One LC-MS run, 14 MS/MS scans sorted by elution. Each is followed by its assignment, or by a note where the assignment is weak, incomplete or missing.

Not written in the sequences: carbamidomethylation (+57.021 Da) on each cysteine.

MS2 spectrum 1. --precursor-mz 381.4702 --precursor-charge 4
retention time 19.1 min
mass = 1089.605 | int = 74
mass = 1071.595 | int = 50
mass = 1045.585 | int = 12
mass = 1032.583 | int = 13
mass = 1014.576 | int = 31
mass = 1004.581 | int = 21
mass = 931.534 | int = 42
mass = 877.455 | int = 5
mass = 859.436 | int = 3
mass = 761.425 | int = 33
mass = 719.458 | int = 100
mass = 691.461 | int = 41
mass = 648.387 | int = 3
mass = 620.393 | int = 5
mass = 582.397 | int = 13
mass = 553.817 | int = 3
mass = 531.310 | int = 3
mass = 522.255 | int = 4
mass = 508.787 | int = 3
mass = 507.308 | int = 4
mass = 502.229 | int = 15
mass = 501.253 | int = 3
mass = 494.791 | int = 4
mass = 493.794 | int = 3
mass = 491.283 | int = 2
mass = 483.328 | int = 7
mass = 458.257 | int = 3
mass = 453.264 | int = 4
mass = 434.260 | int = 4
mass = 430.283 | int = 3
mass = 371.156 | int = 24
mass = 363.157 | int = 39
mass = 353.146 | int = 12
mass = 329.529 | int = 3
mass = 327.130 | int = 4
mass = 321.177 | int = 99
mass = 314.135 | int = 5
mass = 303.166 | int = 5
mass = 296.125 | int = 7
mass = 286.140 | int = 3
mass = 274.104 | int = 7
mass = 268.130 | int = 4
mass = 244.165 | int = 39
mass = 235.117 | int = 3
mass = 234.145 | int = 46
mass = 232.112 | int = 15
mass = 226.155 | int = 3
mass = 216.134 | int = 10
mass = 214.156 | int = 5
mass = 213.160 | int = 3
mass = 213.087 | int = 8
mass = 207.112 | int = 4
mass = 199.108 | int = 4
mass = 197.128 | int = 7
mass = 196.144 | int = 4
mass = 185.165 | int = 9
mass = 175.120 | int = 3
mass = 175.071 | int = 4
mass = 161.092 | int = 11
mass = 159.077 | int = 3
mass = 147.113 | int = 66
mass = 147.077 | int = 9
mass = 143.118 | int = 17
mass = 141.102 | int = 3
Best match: no peptide assigned
Measured neutral mass: 1521.852 Da

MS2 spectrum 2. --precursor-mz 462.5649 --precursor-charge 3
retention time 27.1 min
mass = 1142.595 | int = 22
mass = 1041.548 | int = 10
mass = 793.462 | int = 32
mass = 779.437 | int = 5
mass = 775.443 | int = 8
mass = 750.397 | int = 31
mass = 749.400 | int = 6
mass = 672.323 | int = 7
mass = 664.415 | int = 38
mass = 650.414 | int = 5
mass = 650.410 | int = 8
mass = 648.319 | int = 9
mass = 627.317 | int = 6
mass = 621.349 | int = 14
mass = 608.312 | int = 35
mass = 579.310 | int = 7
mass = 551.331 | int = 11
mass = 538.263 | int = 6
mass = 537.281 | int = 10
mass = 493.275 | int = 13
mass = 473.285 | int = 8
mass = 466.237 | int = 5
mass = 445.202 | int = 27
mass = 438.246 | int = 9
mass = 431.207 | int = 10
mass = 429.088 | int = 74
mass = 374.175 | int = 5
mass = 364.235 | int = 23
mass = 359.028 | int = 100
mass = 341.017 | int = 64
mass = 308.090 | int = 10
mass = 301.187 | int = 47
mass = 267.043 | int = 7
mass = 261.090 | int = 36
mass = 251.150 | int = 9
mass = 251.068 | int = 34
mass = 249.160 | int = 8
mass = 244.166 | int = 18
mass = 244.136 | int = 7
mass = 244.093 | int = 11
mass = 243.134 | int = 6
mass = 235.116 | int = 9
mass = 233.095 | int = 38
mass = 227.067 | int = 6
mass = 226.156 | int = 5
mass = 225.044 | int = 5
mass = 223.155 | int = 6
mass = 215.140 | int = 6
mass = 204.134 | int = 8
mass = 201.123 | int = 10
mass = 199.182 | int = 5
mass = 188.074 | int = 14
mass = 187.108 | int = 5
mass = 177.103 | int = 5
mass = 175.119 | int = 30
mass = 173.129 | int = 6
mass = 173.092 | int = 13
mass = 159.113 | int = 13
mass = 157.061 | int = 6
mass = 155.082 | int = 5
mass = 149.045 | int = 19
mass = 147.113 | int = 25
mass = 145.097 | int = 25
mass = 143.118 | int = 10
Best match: DQTDFEHRIPK [0.75]
Measured neutral mass: 1384.673 Da
Ion assignments:
* 147.11 = y1
* 226.16 = y2-H2O
* 227.07 = b2-NH3
* 244.09 = b2
* 244.17 = y2
* 627.32 = y10-NH3^2+
* 650.41 = y5
* 1041.55 = y8
* 1142.60 = y9
Probable co-eluting peptide: MEILHPGK, 2+, precursor 462.75. Ions: y2 204.13, b2 261.09, y3 301.19, b3 374.18, y4 438.25, y5 551.33, y6 664.42, y7 793.46

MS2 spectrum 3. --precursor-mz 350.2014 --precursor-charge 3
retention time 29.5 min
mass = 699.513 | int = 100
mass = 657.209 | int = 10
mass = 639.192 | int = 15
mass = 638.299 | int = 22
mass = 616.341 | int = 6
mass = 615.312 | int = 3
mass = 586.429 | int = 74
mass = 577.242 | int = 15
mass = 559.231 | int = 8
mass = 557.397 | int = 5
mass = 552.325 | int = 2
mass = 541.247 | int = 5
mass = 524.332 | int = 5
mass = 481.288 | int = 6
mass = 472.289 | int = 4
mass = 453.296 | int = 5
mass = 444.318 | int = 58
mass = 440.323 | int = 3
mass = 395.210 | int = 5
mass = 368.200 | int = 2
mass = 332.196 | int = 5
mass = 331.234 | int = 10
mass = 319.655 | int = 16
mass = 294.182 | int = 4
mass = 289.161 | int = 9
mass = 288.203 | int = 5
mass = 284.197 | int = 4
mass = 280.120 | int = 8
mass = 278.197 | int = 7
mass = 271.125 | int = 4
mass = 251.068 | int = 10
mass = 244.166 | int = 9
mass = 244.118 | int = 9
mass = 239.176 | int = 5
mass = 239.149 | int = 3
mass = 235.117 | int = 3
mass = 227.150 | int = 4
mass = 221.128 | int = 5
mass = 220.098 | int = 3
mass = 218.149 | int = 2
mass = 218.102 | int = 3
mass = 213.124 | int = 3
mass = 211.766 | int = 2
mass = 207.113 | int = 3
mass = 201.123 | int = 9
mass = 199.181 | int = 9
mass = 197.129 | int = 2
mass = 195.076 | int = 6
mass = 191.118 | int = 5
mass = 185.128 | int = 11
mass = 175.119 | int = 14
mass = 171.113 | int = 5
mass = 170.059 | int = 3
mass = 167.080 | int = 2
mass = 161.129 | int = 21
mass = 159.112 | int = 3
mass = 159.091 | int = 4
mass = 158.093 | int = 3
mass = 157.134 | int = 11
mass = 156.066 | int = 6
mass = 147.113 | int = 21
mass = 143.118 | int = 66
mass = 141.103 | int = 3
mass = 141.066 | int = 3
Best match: IIALPHDNR [0.50]
Measured neutral mass: 1047.582 Da
Ion assignments:
* 158.09 = y1-NH3
* 175.12 = y1
* 199.18 = a2
* 271.13 = y4^2+
* 289.16 = y2
* 319.66 = y5^2+
* 541.25 = y4
* 638.30 = y5

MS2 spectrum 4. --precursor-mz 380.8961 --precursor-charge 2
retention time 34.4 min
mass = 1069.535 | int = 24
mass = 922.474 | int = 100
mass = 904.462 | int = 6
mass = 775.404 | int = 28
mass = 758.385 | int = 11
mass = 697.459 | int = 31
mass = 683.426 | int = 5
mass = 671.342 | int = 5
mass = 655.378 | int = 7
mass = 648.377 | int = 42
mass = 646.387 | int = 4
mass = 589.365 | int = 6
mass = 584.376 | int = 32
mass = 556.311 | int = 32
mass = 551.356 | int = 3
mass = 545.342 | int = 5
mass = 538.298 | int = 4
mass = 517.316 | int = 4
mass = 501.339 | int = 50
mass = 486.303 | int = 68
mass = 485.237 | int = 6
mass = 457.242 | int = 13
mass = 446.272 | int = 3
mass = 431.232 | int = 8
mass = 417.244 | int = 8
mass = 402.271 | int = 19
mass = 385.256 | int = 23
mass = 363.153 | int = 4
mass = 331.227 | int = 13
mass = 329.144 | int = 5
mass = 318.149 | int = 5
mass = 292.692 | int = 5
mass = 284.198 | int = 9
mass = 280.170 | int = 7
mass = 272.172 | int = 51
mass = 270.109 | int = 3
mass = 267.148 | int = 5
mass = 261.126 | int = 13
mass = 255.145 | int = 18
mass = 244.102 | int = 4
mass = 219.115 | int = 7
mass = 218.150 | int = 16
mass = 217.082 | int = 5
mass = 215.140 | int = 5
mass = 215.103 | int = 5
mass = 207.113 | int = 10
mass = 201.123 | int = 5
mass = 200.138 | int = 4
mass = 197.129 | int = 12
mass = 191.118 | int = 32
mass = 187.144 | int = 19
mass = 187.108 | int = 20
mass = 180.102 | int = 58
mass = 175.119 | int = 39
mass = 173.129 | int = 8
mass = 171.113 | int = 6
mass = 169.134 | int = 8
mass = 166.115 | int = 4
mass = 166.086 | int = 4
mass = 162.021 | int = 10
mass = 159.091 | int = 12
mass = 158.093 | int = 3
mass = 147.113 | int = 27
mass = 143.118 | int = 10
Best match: unassigned
Measured neutral mass: 759.778 Da

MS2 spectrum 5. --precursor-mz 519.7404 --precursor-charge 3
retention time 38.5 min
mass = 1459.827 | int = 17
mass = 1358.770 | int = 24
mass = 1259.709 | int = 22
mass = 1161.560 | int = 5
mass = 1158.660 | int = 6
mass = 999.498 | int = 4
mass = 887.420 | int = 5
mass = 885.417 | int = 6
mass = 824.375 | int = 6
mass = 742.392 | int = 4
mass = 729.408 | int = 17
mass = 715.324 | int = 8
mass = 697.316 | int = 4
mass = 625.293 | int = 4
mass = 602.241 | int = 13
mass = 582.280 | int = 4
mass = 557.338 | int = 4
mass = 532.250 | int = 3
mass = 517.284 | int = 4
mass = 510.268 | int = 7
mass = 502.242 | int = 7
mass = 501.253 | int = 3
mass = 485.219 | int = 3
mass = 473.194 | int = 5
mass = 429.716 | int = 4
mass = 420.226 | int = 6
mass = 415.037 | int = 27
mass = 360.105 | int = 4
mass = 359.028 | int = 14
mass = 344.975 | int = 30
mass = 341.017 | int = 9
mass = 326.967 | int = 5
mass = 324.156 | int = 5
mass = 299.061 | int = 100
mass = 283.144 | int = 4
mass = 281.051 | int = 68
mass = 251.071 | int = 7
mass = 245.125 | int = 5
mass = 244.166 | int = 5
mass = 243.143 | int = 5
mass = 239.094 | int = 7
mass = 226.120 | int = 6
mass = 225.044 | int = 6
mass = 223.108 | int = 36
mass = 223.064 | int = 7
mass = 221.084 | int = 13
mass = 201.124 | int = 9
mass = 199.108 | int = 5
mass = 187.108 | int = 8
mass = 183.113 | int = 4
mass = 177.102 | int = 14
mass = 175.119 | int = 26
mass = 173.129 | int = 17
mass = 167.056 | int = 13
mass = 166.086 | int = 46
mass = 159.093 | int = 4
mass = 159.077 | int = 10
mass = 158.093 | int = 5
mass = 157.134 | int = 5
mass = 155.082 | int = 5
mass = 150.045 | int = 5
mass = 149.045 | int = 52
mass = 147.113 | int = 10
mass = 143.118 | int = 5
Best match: no reliable match
Measured neutral mass: 1556.199 Da

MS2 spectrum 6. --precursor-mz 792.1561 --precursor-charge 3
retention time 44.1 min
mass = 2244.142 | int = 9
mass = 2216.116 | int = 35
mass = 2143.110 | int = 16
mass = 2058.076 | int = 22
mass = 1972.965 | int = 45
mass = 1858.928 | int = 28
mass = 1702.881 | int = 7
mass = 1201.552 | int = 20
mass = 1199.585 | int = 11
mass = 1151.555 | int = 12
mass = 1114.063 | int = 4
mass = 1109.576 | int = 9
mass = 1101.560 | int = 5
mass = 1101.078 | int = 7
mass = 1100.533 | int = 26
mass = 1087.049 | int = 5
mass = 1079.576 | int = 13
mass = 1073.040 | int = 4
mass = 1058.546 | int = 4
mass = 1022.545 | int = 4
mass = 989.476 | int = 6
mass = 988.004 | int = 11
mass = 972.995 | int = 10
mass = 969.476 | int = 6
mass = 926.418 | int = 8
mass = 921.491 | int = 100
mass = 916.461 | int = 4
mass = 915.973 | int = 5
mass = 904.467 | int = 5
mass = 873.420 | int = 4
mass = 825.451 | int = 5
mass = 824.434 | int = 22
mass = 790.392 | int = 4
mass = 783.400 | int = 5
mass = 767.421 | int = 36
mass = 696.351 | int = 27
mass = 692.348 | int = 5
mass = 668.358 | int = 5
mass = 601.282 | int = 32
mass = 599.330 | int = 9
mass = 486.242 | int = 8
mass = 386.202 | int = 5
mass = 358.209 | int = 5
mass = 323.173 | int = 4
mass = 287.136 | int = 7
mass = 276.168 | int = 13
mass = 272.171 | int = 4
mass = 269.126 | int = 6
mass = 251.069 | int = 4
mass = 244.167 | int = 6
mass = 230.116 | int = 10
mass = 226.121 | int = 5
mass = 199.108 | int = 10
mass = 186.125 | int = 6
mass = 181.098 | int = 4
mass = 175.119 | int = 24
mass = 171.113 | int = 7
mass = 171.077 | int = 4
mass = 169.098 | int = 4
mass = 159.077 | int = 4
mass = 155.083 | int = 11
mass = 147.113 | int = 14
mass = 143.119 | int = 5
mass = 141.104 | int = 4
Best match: no reliable match
Measured neutral mass: 2373.446 Da

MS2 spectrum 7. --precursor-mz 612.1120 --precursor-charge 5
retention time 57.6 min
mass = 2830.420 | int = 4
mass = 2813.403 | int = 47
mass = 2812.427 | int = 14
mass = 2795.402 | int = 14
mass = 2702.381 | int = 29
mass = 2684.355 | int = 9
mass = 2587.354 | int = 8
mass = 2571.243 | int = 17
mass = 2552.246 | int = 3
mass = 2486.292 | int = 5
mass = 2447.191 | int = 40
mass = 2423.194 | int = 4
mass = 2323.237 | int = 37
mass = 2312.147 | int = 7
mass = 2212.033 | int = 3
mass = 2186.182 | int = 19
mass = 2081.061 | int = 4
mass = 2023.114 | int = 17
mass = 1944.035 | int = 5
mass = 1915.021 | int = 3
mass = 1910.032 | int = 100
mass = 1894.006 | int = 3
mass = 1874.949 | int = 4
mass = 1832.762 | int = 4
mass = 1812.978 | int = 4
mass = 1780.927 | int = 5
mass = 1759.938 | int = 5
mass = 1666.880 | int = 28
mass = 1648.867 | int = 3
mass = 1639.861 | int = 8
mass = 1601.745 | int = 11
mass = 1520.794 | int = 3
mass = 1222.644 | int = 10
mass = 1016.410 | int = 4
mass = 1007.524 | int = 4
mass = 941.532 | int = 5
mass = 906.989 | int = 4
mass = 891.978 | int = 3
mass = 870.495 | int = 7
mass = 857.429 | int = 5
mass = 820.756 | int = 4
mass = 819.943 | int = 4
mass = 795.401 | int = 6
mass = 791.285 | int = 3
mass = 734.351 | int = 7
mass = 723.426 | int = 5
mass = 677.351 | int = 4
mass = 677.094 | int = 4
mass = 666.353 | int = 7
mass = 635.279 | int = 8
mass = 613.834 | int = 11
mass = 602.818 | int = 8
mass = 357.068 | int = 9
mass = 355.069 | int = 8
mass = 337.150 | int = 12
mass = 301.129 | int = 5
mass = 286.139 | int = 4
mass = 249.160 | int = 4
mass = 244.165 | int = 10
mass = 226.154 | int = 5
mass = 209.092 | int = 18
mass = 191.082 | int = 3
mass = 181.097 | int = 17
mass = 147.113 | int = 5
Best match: EPQDTYHYLPFSLPHRRPHFFFPK [0.90]
PTMs: none
Source protein: Clusterin (CLU, P10909)
Position in protein: 199-222
Measured neutral mass: 3055.524 Da
Ion assignments:
* 147.11 = y1
* 209.09 = b2-H2O
* 226.15 = y2-H2O
* 244.17 = y2
* 301.13 = internal YH
* 337.15 = b3-H2O
* 906.99 = y14^2+
* 1016.41 = b8-H2O
* 1648.87 = y13-NH3
* 1812.98 = y14
* 1910.03 = y15
* 2023.11 = y16
* 2186.18 = y17
* 2323.24 = y18
* 2486.29 = y19
* 2587.35 = y20
* 2684.36 = y21-H2O
* 2702.38 = y21
* 2812.43 = y22-H2O
* 2830.42 = y22

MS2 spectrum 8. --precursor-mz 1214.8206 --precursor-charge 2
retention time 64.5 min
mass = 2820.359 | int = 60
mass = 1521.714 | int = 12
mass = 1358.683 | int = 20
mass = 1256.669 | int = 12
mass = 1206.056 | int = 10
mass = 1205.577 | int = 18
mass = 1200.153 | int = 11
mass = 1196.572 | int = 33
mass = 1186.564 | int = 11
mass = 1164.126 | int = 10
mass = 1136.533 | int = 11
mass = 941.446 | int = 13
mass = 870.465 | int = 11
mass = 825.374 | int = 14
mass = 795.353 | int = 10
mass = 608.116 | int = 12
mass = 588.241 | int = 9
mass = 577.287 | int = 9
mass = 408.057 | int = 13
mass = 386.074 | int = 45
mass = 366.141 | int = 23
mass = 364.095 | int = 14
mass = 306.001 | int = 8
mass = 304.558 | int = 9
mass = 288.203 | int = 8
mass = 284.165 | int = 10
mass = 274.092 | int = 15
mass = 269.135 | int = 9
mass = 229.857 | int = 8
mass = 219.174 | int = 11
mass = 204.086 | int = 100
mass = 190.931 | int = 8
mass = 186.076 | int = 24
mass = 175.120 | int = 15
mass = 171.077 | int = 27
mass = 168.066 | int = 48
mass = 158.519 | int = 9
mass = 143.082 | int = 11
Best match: no confident match
Measured neutral mass: 2427.627 Da

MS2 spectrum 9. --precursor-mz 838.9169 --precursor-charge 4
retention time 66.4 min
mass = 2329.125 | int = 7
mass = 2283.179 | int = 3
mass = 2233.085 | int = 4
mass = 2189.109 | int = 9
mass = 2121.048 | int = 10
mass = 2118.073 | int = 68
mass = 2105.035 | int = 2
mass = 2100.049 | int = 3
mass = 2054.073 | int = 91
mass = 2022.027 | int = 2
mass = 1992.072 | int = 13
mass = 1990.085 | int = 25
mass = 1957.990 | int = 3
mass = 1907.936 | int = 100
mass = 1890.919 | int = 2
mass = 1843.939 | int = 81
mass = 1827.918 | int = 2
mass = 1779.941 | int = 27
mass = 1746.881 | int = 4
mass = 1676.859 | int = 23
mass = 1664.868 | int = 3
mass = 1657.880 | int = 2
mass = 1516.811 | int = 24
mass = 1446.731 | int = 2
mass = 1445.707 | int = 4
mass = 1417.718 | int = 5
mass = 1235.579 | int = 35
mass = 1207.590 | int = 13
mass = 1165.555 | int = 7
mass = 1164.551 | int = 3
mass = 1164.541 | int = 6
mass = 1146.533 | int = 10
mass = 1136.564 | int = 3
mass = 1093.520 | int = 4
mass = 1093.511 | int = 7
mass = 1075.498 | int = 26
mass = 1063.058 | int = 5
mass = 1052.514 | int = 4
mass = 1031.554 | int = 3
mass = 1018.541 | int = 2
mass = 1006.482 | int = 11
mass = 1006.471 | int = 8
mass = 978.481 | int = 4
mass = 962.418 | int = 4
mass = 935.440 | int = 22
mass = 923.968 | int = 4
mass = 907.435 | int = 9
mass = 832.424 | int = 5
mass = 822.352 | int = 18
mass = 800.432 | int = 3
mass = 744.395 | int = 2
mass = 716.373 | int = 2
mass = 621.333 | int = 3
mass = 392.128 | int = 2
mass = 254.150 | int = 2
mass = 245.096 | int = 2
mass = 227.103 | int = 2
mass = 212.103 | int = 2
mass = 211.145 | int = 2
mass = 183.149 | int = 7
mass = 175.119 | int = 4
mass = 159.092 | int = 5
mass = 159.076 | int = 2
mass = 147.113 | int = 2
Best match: NDRSYWLASAAPLPM(ox)M(ox)PLSEEAIRPYVSR [0.90]
PTMs: oxidation on M15 and oxidation on M16
Source protein: Collagen alpha-4(IV) chain (COL4A4, P53420)
Position in protein: 1537-1565
Measured neutral mass: 3351.638 Da
Ion assignments:
* 159.08 = internal AS
* 159.09 = imm. W
* 175.12 = y1
* 183.15 = internal PL-CO
* 211.15 = internal PL
* 245.10 = internal PM(ox)
* 392.13 = internal PM(ox)M(ox)
* 621.33 = y5
* 800.43 = y14-CH4SO^2+
* 822.35 = b6
* 832.42 = y14^2+
* 907.44 = a7
* 935.44 = b7
* 978.48 = a8
* 1006.47 = b8
* 1075.50 = b9-H2O
* 1093.51 = b9
* 1146.53 = b10-H2O
* 1164.54 = b10
* 1207.59 = a11
* 1235.58 = b11
* 1417.72 = a13
* 1445.71 = b13
* 1516.81 = y13
* 1746.88 = y15-CH4SO
* 1843.94 = y16-CH4SO
* 1890.92 = y16-NH3
* 1907.94 = y16
* 2054.07 = y18-CH4SO
* 2100.05 = y18-H2O
* 2118.07 = y18
* 2189.11 = y19
* 2283.18 = y21-CH4SO

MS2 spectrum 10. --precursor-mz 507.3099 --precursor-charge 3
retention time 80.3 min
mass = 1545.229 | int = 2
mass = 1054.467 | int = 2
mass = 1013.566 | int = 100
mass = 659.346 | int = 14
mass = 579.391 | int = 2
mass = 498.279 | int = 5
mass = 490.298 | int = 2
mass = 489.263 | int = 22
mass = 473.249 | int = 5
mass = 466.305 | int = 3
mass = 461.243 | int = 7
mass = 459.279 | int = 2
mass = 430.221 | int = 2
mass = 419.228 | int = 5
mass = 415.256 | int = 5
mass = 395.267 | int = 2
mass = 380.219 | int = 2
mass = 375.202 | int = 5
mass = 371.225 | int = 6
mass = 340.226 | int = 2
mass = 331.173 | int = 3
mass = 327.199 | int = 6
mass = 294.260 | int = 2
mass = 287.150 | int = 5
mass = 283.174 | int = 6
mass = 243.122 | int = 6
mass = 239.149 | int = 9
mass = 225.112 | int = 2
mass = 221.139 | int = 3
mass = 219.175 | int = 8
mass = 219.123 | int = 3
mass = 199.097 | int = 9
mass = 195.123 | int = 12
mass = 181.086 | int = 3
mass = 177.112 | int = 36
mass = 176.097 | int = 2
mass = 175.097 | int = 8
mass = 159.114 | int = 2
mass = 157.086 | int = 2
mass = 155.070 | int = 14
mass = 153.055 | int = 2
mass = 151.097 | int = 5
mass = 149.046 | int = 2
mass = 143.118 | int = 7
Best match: no reliable match
Measured neutral mass: 1518.908 Da

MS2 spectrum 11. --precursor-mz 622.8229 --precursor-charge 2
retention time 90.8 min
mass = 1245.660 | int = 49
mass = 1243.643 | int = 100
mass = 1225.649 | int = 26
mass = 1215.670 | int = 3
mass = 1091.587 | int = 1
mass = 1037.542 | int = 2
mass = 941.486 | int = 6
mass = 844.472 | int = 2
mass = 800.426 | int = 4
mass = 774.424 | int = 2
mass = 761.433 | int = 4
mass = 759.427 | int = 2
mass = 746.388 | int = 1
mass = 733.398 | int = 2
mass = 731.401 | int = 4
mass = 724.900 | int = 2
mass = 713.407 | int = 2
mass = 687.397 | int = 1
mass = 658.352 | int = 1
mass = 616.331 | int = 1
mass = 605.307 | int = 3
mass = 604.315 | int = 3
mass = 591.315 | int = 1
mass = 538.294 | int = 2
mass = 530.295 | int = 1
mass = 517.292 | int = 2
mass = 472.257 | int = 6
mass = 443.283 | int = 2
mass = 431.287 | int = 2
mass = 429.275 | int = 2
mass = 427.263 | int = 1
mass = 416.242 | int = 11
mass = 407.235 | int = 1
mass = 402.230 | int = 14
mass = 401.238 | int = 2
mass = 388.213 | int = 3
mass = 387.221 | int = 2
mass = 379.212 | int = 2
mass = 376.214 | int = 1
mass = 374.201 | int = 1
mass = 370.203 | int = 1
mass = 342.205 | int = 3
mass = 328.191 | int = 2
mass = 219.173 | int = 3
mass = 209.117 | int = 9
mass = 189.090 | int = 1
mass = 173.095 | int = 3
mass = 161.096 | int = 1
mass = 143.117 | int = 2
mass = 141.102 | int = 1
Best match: no confident match
Measured neutral mass: 1243.631 Da

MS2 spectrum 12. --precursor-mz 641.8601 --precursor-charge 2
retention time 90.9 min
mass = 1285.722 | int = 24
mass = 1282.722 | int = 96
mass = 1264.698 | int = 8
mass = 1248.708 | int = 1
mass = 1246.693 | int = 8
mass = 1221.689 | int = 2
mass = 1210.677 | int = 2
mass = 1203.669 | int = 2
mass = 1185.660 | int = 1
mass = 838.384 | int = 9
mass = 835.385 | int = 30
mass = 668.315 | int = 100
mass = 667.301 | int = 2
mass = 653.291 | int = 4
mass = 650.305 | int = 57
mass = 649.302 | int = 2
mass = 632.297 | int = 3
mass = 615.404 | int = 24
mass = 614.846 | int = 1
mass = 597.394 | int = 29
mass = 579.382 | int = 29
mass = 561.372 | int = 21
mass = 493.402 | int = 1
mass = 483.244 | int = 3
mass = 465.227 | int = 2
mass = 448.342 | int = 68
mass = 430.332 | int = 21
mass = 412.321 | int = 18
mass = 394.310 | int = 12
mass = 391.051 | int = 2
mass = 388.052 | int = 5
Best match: no peptide assigned
Measured neutral mass: 1281.706 Da

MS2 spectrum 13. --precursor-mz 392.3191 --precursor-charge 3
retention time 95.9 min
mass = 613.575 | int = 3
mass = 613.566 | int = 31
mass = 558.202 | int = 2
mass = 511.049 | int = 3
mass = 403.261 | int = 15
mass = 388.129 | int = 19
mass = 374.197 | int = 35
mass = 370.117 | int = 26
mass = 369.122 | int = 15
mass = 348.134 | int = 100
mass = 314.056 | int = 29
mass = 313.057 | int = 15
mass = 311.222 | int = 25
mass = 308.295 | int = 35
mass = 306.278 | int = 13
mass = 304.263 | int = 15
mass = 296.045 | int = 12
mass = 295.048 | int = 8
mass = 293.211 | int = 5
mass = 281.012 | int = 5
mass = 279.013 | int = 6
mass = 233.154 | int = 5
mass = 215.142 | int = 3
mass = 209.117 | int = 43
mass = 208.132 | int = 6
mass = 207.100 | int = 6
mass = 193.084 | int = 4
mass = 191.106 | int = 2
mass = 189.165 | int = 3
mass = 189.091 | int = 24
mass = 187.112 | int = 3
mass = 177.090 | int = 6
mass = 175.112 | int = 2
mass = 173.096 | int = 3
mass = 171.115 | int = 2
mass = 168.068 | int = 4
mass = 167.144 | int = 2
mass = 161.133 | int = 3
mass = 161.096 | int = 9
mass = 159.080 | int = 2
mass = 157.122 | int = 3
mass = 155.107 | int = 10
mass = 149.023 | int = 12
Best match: unidentified
Measured neutral mass: 1173.935 Da

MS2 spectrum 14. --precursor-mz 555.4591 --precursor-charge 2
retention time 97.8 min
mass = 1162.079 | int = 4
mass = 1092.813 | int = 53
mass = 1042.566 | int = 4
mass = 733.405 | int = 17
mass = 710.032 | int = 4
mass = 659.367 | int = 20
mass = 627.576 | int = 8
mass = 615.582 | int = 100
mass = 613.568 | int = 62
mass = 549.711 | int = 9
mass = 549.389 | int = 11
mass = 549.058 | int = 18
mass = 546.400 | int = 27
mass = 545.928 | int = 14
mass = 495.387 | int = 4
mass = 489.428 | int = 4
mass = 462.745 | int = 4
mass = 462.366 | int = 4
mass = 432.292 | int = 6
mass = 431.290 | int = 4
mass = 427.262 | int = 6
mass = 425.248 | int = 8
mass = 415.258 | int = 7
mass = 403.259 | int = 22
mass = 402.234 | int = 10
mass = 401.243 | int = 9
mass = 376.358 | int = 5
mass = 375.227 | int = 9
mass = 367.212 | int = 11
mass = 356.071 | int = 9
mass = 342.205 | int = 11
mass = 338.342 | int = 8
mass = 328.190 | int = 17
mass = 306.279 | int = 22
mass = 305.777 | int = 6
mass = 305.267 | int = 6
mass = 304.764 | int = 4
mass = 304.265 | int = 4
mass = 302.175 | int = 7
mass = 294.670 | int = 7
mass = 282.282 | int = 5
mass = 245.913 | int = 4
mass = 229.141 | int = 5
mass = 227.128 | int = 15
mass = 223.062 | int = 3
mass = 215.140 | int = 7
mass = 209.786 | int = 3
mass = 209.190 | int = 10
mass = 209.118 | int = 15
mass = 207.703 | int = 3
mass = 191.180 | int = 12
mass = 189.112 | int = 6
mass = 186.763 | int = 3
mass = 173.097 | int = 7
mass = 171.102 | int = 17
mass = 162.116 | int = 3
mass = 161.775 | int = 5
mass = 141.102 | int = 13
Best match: no peptide assigned
Measured neutral mass: 1108.904 Da

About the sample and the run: Sample source (organism): Homo sapiens. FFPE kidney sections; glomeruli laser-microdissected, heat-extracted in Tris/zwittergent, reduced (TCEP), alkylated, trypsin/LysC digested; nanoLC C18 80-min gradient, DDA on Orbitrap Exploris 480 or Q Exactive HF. The sample: material: laser-microdissected glomeruli (FFPE kidney biopsy); clinical group: C3 glomerulonephritis. Enzyme used for proteolysis: trypsin.